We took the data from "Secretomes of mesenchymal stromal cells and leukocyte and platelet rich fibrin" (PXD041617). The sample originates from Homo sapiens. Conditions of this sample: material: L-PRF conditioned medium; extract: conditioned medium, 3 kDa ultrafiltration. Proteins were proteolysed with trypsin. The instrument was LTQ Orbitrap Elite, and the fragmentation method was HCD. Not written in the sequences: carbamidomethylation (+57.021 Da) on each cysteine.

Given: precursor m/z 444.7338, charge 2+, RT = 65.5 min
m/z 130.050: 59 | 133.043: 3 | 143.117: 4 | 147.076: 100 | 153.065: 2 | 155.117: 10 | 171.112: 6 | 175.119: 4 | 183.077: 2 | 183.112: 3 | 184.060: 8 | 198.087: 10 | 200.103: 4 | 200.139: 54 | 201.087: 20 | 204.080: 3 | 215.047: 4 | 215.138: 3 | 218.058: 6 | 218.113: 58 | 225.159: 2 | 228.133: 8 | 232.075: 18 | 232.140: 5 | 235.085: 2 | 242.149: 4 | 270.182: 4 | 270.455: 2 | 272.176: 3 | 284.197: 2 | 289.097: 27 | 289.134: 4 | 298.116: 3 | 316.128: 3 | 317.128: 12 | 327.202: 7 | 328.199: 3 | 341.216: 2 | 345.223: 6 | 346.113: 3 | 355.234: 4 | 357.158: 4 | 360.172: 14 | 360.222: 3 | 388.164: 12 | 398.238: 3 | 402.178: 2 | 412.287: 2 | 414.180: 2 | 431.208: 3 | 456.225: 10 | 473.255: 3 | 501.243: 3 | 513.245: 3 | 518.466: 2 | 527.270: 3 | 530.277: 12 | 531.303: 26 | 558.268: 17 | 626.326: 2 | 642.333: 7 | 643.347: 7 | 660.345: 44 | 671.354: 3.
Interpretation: ACGVIGIAQ
Confidence: very strong, 99%
Modifications: only the fixed ones | Formula: C37H65N11O12S | Calculated mass: 887.4535 Da | Precursor error: -0.5 ppm | Intensity explained: 60% | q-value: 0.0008 | Precursor neutral mass: 887.453 Da | Cleavage: one end was not made by the enzyme
Fragment annotation:
147.076,y1
218.113,y2
232.075,b2
289.097,b3
388.164,b4
501.243,b5
558.268,b6
671.354,b7
130.050,y1-NH3
200.103,y2-H2O
201.087,y2-NH3
204.080,a2
360.172,a4
473.255,a5
530.277,a6
143.117,int(IG-CO)
171.112,int(IG)
218.058,int(CG)
242.149,int(GIA)
270.182,int(GVI)
284.197,int(IGI)
317.128,int(CGV)
327.202,int(GVIG)
355.234,int(IGIA)
133.043,immonium C(cam)